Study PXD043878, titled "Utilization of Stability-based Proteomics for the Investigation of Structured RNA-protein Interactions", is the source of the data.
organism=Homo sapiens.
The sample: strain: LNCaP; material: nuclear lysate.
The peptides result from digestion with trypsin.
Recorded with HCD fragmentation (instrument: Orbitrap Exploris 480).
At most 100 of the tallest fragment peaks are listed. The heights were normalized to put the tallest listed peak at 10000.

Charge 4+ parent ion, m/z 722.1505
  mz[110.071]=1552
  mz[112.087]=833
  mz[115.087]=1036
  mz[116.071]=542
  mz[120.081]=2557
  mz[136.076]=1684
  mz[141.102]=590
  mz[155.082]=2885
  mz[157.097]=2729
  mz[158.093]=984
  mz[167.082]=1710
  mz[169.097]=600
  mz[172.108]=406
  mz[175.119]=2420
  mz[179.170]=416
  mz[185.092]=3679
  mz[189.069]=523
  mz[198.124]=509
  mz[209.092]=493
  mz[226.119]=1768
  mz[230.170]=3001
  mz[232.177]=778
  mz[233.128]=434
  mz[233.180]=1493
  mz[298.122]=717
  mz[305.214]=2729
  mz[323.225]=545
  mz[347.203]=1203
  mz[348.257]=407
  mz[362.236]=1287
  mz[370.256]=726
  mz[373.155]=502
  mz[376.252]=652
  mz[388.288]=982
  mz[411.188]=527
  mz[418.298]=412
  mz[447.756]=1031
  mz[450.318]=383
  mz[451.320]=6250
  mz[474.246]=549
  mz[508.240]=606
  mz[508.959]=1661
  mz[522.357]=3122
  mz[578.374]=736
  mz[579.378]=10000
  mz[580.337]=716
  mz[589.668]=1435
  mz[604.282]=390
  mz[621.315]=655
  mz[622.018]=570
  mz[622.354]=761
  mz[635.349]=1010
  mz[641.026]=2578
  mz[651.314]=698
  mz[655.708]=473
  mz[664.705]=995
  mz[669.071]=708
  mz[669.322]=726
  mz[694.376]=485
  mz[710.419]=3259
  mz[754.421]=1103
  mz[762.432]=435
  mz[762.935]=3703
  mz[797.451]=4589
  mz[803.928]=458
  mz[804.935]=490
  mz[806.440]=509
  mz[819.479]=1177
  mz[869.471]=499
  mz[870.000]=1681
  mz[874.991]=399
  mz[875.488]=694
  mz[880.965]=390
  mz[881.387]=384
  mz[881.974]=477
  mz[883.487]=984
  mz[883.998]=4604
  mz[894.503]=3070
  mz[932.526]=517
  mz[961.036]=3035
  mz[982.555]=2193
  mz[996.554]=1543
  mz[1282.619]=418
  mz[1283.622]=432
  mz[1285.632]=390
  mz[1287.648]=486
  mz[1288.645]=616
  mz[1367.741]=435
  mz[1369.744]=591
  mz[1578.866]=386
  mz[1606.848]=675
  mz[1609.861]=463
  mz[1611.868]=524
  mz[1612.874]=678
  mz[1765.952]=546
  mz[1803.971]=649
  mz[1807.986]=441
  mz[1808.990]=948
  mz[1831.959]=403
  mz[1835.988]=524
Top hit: (+304.21)-K(+304.21)TTARDQDLEPGAPSMGAK(+304.21)
Est. probability: 99%
Alternatives: -
Modifications: a TMTpro tag on the N-terminus, a TMTpro tag on K1 and a TMTpro tag on K19 | Calculated monoisotopic mass: 2884.5898 Da | Matched intensity: 60% | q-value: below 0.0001 | From protein: Bifunctional glutamate/proline--tRNA ligase (EPRS1, P07814) | Measured neutral mass: 2884.573 Da
Fragment assignments: imm. R-NH3 112.087 | internal AP-CO 141.102 | internal PG 155.082 | internal PS-CO 157.097 | internal PS-H2O 167.082 | internal AP 169.097 | internal PS 185.092 | internal MG 189.069 | internal PGA 226.119 | tag ion 305.214 | y4-NH3(2+) 347.203 | internal PSMG 373.155 | y6(2+) 447.756 | y1 451.320 | b8(3+) 508.959 | y2 522.357 | y3 579.378 | b10(3+) 589.668 | b11(3+) 622.018 | b11(3+) M+1 622.354 | b12(3+) 641.026 | b13(3+) 664.705 | y4 710.419 | b8-NH3(2+) 754.421 | b8(2+) 762.935 | y5 797.451 | b9(2+) 819.479 | b10-H2O(2+) 874.991 | b10-NH3(2+) 875.488 | b10(2+) 883.998 | y6 894.503 | b11(2+) 932.526 | b12(2+) 961.036 | b13(2+) 996.554